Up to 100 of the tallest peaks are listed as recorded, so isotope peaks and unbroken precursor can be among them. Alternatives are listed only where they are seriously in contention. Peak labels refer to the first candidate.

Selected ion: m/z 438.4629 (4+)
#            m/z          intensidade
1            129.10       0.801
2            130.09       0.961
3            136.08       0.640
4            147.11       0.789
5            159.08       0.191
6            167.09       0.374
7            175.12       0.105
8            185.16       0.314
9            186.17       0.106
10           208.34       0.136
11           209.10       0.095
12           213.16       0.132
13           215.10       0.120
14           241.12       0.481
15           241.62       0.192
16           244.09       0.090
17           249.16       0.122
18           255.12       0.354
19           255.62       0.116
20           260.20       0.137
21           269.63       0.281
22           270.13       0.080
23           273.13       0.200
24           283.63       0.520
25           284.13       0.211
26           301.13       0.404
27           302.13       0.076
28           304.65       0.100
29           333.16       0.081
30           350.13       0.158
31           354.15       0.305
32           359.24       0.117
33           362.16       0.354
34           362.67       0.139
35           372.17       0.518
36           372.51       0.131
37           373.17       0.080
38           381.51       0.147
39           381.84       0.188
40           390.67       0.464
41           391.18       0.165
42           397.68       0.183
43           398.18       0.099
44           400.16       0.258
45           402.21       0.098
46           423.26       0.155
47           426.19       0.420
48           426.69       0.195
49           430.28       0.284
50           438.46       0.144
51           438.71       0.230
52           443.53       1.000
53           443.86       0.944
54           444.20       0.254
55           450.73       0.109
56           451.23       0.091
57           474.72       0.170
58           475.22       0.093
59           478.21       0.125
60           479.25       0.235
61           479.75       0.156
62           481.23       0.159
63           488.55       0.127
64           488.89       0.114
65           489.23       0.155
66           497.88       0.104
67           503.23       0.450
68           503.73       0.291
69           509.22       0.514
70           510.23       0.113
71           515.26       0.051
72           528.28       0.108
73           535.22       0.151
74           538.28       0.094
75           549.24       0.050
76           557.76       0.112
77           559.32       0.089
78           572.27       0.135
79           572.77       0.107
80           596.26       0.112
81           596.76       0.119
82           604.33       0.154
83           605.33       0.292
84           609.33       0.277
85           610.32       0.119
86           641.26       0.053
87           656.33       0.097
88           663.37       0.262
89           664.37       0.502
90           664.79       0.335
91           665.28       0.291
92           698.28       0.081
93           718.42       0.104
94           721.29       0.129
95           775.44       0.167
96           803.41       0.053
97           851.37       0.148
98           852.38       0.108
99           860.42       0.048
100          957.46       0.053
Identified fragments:
* 147.11 = y1 +K
* 260.20 = y2 +I
* 423.26 = y3 +Y
* 538.28 = y4 +D
* 609.33 = y5 +A
* 803.41 = y7 +GH
* 402.21 = y7^2
* 450.73 = y8^2 +P
* 572.27 = y10^2 +D(cam)A
* 301.13 = b2 +HY
* 372.17 = b3 +A
* 509.22 = b4 +H
* 255.12 = b4^2
* 304.65 = b5^2 +V
* 390.67 = b6^2 +D(cam)
* 851.37 = b7 +A
* 426.19 = b7^2
* 474.72 = b8^2 +P
* 503.23 = b9^2 +G
* 381.51 = b10^3 +H
* 664.79 = b12^2 +AD
* 443.53 = b12^3
* 497.88 = b13^3 +Y
* 129.10 = y1-H2O
* 130.09 = y1-NH3
* 354.15 = b3-H2O
* 273.13 = a2
* 481.23 = a4
* 438.46 = p^4
* 209.10 = int(AH)
* 244.09 = int(D(cam)A)
* 350.13 = int(ADY)
* 478.21 = int(PGHAD)
* 641.26 = int(PGHADY)
* 136.08 = Y immonium
* 255.62 = b4^2 isotope
* 302.13 = b2 isotope
* 373.17 = b3 isotope
* 381.84 = b10^3 isotope
* 391.18 = b6^2 isotope
* 426.69 = b7^2 isotope
* 438.71 = p^4 isotope
* 443.86 = b12^3 isotope
* 444.20 = b12^3 2nd isotope
* 451.23 = y8^2 isotope
* 475.22 = b8^2 isotope
* 503.73 = b9^2 isotope
* 510.23 = b4 isotope
* 572.77 = y10^2 isotope
* 852.38 = b7 isotope
Interpretation: HYAHVD(cam)APGHADYIK
Posterior probability: 0.55
Also possible: HYAHVDAPGH(cam)ADYIK, 0.15
Neutral mass: 1749.822 Da

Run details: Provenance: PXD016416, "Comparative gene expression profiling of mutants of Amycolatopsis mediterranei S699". The sample comes from Amycolatopsis mediterranei S699. Proteome profiling compares wild type Amycolatopsis mediterranei S699 with the mutant DCO#34, which produces 24-desmethylrifamycin B, at 42 h and 96 h of growth to study how rifamycin and its analog are made. A strain that does not produce the analog serves as negative control. The sample: material: cells. Protease used: trypsin. Measurements were performed with Q Exactive as the instrument.